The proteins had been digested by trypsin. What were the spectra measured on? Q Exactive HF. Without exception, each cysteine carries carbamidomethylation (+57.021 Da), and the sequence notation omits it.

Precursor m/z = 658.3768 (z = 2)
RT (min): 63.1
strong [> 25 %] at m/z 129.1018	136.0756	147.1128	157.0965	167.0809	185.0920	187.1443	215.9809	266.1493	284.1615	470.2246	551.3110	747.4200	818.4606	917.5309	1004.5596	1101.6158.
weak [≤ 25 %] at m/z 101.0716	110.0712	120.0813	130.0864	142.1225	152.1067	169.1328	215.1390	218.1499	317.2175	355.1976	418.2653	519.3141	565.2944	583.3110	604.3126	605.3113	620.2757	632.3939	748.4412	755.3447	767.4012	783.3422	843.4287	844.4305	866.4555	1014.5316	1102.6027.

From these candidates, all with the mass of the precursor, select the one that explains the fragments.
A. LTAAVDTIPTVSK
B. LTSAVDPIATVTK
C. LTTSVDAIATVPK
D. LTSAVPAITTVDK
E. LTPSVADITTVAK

E; LTPSVADITTVAK. Matching the b and y ions to the spectrum gives 4 for A, 6 for B, 4 for C, 5 for D and 13 for E.

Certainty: very strong
Peaks accounted for: 818.4606 is y8+, 1004.5596 is y10+, 185.0920 is PS internal, 917.5309 is y9+, 551.3110 is y11++, 129.1018 is y1-H2O+, 747.4200 is y7+, 1101.6158 is y11+, 266.1493 is PSV-H2O internal, 187.1443 is a2+, 167.0809 is PS-H2O internal, 157.0965 is PS-CO internal, 470.2246 is PSVAD internal, 284.1615 is PSV internal, 147.1128 is y1+, 218.1499 is y2+, 215.1390 is b2+, 519.3141 is y5+, 632.3939 is y6+, 317.2175 is y3+, 583.3110 is PSVADI internal, 418.2653 is y4+, 130.0864 is y1-NH3+, 355.1976 is PSVA internal